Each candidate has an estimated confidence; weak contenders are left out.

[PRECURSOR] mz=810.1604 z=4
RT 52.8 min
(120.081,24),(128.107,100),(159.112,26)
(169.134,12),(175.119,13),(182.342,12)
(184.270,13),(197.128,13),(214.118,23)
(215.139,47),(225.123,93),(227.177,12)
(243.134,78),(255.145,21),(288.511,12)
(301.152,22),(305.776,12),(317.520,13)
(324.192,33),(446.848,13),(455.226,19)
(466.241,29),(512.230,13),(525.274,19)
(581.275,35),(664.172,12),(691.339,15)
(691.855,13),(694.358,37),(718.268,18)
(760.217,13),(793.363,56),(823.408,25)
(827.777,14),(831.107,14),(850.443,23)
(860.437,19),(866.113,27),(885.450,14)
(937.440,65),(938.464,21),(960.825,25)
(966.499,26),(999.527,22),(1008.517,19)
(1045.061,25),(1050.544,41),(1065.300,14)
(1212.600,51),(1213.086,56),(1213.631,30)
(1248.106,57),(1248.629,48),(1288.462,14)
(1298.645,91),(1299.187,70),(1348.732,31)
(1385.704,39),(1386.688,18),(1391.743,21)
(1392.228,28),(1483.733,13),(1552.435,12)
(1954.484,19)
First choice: [Acetyl]-LSVNSVTAGDYSRPLHISTFINELDSGFR - 0.90
Formula: C143H221N39O47
Calculated mass: 3236.6102 Da
Precursor mass error: +0.7 ppm
Bond coverage: 12 of 28
Species: Homo sapiens
Precursor neutral mass: 3236.612 Da
Fragment matches: 175.119 y1 | 466.241 y4 | 581.275 y5 | 694.358 y6 | 823.408 y7 | 937.440 y8 | 1298.645 y11 | 1045.061 y18^2+ | 1212.600 y21^2+ | 1248.106 y22^2+ | 866.113 y23^3+ | 243.134 b2 | 1386.688 b25^2+ | 225.123 b2-18 | 324.192 b3-18 | 525.274 b5-18 | 128.107 a1 | 215.139 a2 | 214.118 int VN | 301.152 int SVN | 120.081 immonium F

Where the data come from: Sample organism: Homo sapiens. The proteins had been digested by trypsin. Ion dissociation was performed by HCD.